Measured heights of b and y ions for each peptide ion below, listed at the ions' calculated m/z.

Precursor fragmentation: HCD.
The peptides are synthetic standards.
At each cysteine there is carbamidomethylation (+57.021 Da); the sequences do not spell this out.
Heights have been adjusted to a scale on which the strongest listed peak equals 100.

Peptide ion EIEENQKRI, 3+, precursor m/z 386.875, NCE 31
[
132.102: 13 y1;
243.134: 7 b2;
272.682: 9 y4²⁺;
288.203: 87 y2;
329.703: 53 y5²⁺;
394.225: 47 y6²⁺;
416.298: 91 y3;
458.746: 100 y7²⁺;
515.288: 13 y8²⁺;
544.357: 73 y4;
658.399: 98 y5;
787.442: 24 y6;
916.485: 16 y7
]

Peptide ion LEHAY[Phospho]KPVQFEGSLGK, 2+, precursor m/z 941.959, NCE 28
[
147.113: 15 y1;
204.134: 7 y2;
317.218: 7 y3;
380.193: 34 b3;
451.230: 24 b4;
461.272: 21 y5;
590.314: 14 y6;
694.260: 31 b5;
737.383: 15 y7;
783.853: 4 b13²⁺;
820.895: 100 y14²⁺;
822.355: 37 b6;
840.395: 6 b14²⁺;
865.441: 18 y8;
868.906: 7 b15²⁺;
885.417: 5 y15²⁺;
1018.476: 18 b8;
1061.563: 63 y10;
1146.534: 15 b9;
1189.658: 23 y11;
1293.603: 5 b10;
1422.645: 12 b11;
1432.687: 22 y12;
1503.724: 23 y13
]

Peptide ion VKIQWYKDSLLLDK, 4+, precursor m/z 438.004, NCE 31
[
147.113: 62 y1;
188.116: 3 y3²⁺;
228.171: 21 b2;
244.658: 10 y4²⁺;
262.140: 82 y2;
328.200: 2 b5²⁺;
341.255: 5 b3;
375.224: 100 y3;
402.229: 4 y7²⁺;
466.277: 3 y8²⁺;
469.313: 10 b4;
488.308: 57 y4;
531.293: 10 b8²⁺;
547.808: 5 y9²⁺;
550.647: 10 y13³⁺;
574.809: 22 b9²⁺;
601.392: 2 y5;
631.351: 8 b10²⁺;
640.848: 5 y10²⁺;
655.393: 6 b5;
688.424: 3 y6;
803.451: 6 y7;
818.456: 7 b6;
1061.578: 3 b8
]

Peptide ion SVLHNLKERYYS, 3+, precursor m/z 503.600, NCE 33
[
106.050: 9 y1;
187.108: 42 b2;
269.113: 3 y2;
300.192: 1 b3;
423.211: 3 y6²⁺;
437.251: 3 b4;
479.753: 2 y7²⁺;
536.775: 16 y8²⁺;
551.294: 6 b5;
588.278: 10 y4;
605.304: 99 y9²⁺;
620.844: 1 b10²⁺;
661.846: 100 y10²⁺;
664.378: 2 b6;
702.375: 2 b11²⁺;
711.380: 6 y11²⁺;
717.320: 23 y5;
845.415: 16 y6;
958.499: 14 y7;
1072.542: 39 y8
]

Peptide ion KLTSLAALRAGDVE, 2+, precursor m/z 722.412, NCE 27
[
148.060: 6 y1;
242.186: 38 b2;
247.129: 11 y2;
343.234: 16 b3;
430.266: 9 b4;
490.214: 5 y5;
513.327: 6 b10²⁺;
541.838: 3 b11²⁺;
543.350: 32 b5;
599.351: 77 b12²⁺;
614.387: 19 b6;
646.315: 24 y6;
648.885: 53 b13²⁺;
685.424: 12 b7;
759.400: 23 y7;
798.508: 13 b8;
830.437: 56 y8;
901.474: 93 y9;
954.609: 9 b9;
1014.558: 28 y10;
1101.590: 37 y11;
1197.695: 4 b12;
1202.638: 100 y12;
1315.722: 26 y13
]

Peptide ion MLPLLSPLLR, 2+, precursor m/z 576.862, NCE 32
[
175.119: 5 y1;
245.132: 10 b2;
342.185: 3 b3;
454.800: 77 y8²⁺;
498.340: 23 y4;
511.342: 2 y9²⁺;
568.353: 2 b5;
585.372: 53 y5;
698.456: 100 y6;
811.540: 32 y7;
908.593: 74 y8
]

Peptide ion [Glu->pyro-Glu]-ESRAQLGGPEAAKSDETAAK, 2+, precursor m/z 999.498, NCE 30
[
147.113: 13 y1;
218.150: 24 y2;
289.187: 46 y3;
355.172: 14 b3;
390.235: 64 y4;
426.210: 12 b4;
519.277: 75 y5;
554.268: 38 b5;
634.304: 18 y6;
667.352: 64 b6;
682.849: 9 b14²⁺;
721.336: 67 y7;
724.374: 45 b7;
740.363: 36 b15²⁺;
781.395: 40 b8;
804.884: 19 b16²⁺;
849.431: 28 y8;
855.408: 14 b17²⁺;
878.448: 4 b9;
890.927: 43 b18²⁺;
900.466: 7 y18²⁺;
920.468: 21 y9;
926.445: 68 b19²⁺;
991.505: 85 y10;
1007.490: 79 b10;
1078.528: 63 b11;
1149.565: 100 b12;
1217.601: 11 y12;
1274.622: 9 y13;
1277.660: 56 b13;
1331.644: 17 y14;
1364.692: 10 b14;
1444.728: 8 y15;
1479.719: 56 b15;
1608.761: 23 b16;
1643.823: 4 y17;
1709.809: 6 b17;
1780.846: 3 b18
]